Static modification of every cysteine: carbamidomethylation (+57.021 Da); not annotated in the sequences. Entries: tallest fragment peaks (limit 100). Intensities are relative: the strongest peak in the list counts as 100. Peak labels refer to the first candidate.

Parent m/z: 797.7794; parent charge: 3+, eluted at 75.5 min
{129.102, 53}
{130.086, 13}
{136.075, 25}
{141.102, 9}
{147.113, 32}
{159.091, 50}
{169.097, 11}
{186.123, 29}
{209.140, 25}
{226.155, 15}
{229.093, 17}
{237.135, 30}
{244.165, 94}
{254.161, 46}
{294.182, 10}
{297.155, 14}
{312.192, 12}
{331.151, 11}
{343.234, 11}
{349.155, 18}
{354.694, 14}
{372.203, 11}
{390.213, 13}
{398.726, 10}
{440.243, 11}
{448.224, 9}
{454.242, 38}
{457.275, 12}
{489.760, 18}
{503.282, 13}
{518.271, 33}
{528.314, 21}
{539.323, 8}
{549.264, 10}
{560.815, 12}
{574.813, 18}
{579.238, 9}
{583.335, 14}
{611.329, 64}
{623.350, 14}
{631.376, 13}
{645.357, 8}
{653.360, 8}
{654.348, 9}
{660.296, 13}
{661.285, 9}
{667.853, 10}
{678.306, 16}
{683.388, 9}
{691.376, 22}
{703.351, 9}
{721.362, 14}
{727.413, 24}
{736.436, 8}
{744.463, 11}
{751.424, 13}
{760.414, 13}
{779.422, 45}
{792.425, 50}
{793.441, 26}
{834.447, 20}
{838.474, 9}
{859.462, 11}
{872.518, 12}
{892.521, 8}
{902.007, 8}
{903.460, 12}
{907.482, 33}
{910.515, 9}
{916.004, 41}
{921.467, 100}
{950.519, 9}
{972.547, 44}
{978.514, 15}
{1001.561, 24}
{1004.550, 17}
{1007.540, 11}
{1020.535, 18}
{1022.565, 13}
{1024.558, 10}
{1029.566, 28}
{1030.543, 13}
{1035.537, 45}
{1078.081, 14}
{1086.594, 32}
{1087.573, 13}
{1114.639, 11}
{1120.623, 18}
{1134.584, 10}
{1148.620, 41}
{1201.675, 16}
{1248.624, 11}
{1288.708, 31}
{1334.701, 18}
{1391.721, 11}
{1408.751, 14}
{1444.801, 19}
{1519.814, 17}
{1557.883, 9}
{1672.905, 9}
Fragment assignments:
129.102	y1-H2O
130.086	y1-NH3
147.113	y1
331.151	b3-H2O
503.282	y4
631.376	y5
703.351	b7-H2O
721.362	b7
727.413	y20^3
744.463	y6
760.414	b15^2
834.447	b8
872.518	y7
972.547	y18^2
1001.561	y8
1004.550	b10
1086.594	b11-NH3
1114.639	y9
1201.675	y10
1288.708	y11
1444.801	y13
1519.814	b15
1557.883	y14
Call: NPHVSSVILGVSSLEQLKENIK
Confidence: 0.99
Modified residues: none
Calculated mass: 2390.3169 Da
Intensity explained: 23%
Backbone bonds with an ion: 15 of 21
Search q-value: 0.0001
Protein's organism: Fervidobacterium pennivorans
Precursor neutral mass: 2390.316 Da

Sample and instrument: The sample is from Fervidobacterium pennivorans DSM 9078. Experimental condition: strain: DSM 9078; genome: CP003260. The proteins had been digested by trypsin. MS instrument: Orbitrap Exploris 480.